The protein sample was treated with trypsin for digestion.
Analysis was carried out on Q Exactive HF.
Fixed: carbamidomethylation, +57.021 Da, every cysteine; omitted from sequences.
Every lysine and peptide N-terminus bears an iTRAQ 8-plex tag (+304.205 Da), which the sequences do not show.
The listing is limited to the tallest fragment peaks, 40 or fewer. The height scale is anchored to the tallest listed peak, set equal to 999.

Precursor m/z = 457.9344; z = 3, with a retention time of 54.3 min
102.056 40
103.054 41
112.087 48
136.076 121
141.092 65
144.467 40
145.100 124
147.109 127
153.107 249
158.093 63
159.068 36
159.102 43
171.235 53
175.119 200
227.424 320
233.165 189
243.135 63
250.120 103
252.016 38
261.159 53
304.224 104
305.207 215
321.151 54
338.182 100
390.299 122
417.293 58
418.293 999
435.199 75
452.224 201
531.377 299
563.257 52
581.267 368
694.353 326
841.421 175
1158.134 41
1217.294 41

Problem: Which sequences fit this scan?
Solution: LIFLENYR
ID confidence: 99%

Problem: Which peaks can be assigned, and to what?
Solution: 102.056 imm(E) | 112.087 imm(R-17) | 136.076 imm(Y) | 158.093 y1-17 | 175.119 y1 | 233.165 int. IF-28 | 243.135 int. LE | 261.159 int. IF | 321.151 y2-17 | 338.182 y2 | 390.299 a1 | 418.293 b1 | 435.199 y3-17 | 452.224 y3 | 531.377 b2 | 563.257 y4-18 | 581.267 y4 | 694.353 y5 | 841.421 y6

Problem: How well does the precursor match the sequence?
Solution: Calc. m/z 457.9361, error -3.7 ppm.

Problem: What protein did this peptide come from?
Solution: Alpha-1,4 glucan phosphorylase (A0A8C2NY23), residues 643 to 650; the same sequence is also encoded elsewhere (other genes: 8).

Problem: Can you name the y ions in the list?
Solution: y1, y2, y3, y4, y5 and y6.